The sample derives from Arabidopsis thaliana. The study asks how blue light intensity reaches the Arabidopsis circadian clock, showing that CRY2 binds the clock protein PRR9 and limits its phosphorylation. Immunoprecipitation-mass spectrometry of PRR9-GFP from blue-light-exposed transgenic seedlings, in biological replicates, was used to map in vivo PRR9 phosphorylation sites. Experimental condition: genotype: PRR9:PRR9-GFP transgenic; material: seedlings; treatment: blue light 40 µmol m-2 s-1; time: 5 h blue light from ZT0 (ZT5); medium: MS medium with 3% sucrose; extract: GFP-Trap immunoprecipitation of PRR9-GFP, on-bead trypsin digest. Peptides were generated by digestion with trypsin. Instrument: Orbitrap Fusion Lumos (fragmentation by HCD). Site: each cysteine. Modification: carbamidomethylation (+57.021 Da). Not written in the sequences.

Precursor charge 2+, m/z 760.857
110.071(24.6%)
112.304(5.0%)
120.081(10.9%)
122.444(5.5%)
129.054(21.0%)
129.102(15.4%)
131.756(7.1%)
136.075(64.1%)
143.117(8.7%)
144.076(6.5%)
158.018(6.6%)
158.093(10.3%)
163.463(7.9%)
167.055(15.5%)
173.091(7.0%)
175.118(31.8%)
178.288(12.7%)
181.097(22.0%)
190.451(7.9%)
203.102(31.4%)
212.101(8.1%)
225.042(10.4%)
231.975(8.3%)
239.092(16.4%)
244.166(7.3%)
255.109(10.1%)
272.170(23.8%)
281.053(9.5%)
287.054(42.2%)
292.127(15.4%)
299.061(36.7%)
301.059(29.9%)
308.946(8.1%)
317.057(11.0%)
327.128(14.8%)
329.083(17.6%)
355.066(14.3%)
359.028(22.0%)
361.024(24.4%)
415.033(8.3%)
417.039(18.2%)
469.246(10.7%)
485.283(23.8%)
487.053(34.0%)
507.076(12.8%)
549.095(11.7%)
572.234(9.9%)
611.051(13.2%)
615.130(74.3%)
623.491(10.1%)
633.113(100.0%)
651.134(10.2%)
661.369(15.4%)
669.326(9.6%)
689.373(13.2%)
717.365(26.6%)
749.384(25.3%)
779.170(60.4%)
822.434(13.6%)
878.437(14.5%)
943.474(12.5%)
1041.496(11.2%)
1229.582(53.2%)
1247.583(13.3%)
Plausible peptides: {"YQSTYEGYGSPIR": "90%"}
PTMs: none
Molecular formula: C68H97N17O23
Share of listed intensity explained: 18%
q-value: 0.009
Neutral mass: 1519.699 Da
Order not fixed by the main ion series: Y1-Q2, S3-T4, G7-I12
Peaks accounted for:
175.118  y(1) +R
749.384  y(7)
878.437  y(8) +E
1041.496  y(9) +Y
1229.582  y(11) +ST
292.127  b(2) +YQ
158.093  y(1)-NH3
136.075  imm(Y)